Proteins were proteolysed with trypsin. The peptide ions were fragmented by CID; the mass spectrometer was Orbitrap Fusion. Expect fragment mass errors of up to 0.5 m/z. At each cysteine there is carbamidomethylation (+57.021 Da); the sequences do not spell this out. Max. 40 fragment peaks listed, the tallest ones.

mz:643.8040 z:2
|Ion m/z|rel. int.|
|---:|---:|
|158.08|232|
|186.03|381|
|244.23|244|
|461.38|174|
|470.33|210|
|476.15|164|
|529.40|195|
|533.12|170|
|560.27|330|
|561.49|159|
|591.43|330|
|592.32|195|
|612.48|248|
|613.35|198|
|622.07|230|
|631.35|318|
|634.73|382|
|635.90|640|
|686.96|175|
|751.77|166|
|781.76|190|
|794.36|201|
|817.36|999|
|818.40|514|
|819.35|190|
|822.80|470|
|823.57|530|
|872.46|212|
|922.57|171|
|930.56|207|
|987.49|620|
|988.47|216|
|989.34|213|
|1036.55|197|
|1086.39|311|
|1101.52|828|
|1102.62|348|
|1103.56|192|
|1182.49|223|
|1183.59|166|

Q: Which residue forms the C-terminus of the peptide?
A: Residue: lysine (K).

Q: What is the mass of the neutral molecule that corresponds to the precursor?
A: With 1.00728 as the proton mass, (m/z − 1.00728) × 2 = 1285.593 Da.

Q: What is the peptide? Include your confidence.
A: NANGIWEEEPK
P(correct): 99%

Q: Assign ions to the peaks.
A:
y6 817.36
y9 1101.52
y8 987.49
y6 isotope 818.40
parent-H2O++ 634.73
b2 186.03
y9 isotope 1102.62
y5 631.35
y2 244.23
a2 158.08
y8 isotope 988.47
b5 470.33
y7 930.56

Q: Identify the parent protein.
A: DNA-directed RNA polymerase I subunit RPA43 (POLR1F, Q3B726), residues 266 to 276.

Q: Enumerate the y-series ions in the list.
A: y2, y5, y6, y7, y8 and y9.

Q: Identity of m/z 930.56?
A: For m/z 930.56, the assignment is y7: the last 7 residues (IWEEEPK), charge 1+.